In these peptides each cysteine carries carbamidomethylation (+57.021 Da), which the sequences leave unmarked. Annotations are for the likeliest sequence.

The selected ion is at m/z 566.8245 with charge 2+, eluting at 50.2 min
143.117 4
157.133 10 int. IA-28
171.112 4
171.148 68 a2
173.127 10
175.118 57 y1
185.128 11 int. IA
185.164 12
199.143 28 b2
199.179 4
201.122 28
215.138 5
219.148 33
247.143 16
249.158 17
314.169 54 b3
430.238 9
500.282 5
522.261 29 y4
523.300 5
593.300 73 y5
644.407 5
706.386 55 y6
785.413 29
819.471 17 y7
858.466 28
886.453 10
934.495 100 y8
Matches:
#1 VVDLIAPYSR (confidence 99%)
Modifications: none
Molecular formula: C52H85N13O15
Theoretical neutral mass: 1131.6288 Da
Error: +5.0 ppm
Explained intensity: 69%
Cleavages seen: 6 of 9
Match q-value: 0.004
Neutral mass: 1131.634 Da

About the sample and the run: Sample details: organism: Homo sapiens; material: dental calculus (ancient). The digesting enzyme was trypsin. The mass spectrometer was Q Exactive HF.